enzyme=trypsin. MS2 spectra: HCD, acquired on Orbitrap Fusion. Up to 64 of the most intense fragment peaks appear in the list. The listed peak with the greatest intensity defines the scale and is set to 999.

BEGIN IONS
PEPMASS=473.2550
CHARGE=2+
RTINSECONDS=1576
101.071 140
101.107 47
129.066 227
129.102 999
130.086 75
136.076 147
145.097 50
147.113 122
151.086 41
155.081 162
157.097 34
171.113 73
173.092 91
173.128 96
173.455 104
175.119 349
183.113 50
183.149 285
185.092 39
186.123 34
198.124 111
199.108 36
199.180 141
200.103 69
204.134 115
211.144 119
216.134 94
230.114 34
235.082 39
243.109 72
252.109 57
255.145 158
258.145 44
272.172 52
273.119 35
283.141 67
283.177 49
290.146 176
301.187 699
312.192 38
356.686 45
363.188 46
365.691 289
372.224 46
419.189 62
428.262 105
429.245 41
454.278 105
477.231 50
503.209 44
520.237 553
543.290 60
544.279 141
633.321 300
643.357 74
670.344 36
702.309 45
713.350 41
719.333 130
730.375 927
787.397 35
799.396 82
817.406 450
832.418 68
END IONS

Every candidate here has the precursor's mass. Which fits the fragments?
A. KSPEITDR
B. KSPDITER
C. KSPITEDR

The answer is C.

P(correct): 0.99
Peak annotations:
* 175.119 = y1
* 290.146 = y2
* 419.189 = y3
* 520.237 = y4
* 633.321 = y5
* 730.375 = y6
* 365.691 = y6^2
* 817.406 = y7
* 216.134 = b2
* 273.119 = y2-NH3
* 503.209 = y4-NH3
* 252.109 = y4-NH3^2
* 713.350 = y6-NH3
* 356.686 = y6-H2O^2
* 799.396 = y7-H2O
* 198.124 = b2-H2O
* 199.108 = b2-NH3
* 101.107 = a1
* 157.097 = internal SP-CO
* 183.149 = internal PI-CO
* 185.092 = internal SP
* 211.144 = internal PI
* 312.192 = internal PIT
Probable co-eluting peptide: GAATVNGAPGK/2 at m/z 471.75, with b2 129.066, y1 147.113, b3 200.103, y2 204.134, y3 301.187, y4 372.224, y5 429.245, y6 543.290